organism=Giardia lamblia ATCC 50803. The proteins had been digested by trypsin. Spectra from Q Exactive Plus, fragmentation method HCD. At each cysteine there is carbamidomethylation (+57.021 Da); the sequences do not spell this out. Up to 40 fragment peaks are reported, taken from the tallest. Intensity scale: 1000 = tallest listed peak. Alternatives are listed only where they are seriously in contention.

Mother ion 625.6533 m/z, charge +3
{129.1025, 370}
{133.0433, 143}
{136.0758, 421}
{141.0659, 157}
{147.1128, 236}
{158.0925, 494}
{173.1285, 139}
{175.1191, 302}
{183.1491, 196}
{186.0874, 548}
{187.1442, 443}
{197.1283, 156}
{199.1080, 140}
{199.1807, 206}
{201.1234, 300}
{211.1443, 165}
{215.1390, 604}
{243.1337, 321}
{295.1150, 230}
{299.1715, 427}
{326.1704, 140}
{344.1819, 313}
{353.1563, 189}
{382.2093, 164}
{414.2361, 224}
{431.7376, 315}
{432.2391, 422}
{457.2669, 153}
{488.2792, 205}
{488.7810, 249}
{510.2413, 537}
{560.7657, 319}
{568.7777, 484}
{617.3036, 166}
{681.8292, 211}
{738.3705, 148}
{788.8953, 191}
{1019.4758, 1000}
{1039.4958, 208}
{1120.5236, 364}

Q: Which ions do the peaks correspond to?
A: 175.12 = y1 +R; 1019.48 = y9; 510.24 = y9++; 1120.52 = y10 +T; 560.77 = y10++; 617.30 = y11++ +I; 681.83 = y12++ +E; 738.37 = y13++ +I; 788.90 = y14++ +T; 186.09 = b2 +NA; 299.17 = b3 +L; 382.21 = b4-H2O; 158.09 = a2; 187.14 = internal LT-CO; 197.13 = internal LT-H2O; 199.11 = internal TP; 215.14 = internal LT; 243.13 = internal IE; 326.17 = internal TIE-H2O; 344.18 = internal TIE; 457.27 = internal LTIE

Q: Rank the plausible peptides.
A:
1. NALTIEITPTSSDKNDR - 99%